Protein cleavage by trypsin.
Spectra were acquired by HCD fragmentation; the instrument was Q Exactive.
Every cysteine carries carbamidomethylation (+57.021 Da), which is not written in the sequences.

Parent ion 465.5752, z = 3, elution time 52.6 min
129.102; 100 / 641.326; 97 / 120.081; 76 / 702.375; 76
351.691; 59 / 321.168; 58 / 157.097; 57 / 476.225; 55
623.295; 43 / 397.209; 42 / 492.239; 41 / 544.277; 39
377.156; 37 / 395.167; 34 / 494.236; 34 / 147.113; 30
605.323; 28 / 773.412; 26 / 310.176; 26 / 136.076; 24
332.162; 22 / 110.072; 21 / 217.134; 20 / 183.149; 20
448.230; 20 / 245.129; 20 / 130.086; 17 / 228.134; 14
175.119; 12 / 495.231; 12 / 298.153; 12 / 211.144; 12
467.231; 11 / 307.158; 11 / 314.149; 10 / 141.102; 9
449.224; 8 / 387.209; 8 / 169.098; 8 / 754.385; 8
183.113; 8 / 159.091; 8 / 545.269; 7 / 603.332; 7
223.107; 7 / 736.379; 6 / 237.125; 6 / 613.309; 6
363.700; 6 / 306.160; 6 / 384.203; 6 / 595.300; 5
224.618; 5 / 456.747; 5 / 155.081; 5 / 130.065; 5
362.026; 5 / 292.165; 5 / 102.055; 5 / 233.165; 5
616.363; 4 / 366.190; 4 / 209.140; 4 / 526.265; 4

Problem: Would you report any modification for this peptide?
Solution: No, nothing to report.

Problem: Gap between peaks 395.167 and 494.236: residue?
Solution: The gap comes to 99.069. The residue that fits is valine (V), residue mass 99.068.

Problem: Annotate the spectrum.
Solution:
m/z 147.113: y1 +K
m/z 310.176: y2 +Y
m/z 397.209: y3 +S
m/z 544.277: y4 +F
m/z 641.326: y5 +P
m/z 321.168: y5(2+)
m/z 395.167: b3 +EQH
m/z 494.236: b4 +V
m/z 754.385: b6 +FL
m/z 129.102: y1-H2O
m/z 130.086: y1-NH3
m/z 292.165: y2-H2O
m/z 526.265: y4-H2O
m/z 377.156: b3-H2O
m/z 476.225: b4-H2O
m/z 623.295: b5-H2O
m/z 736.379: b6-H2O
m/z 102.055: a1
m/z 183.149: internal-LP-CO
m/z 211.144: internal-LP
m/z 217.134: internal-PF-CO
m/z 245.129: internal-PF
m/z 314.149: internal-PFS-H2O
m/z 332.162: internal-PFS
m/z 384.203: internal-HVF
m/z 110.072: imm(H)
m/z 120.081: imm(F)
m/z 136.076: imm(Y)

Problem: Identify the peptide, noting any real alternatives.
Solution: EQHVFLPFSYK
Probability: 0.99

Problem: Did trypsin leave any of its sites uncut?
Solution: Missed sites: 0.

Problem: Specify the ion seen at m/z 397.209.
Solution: m/z: 397.209 | Ion: y3 | Description: the last 3 residues (SYK), charge 1+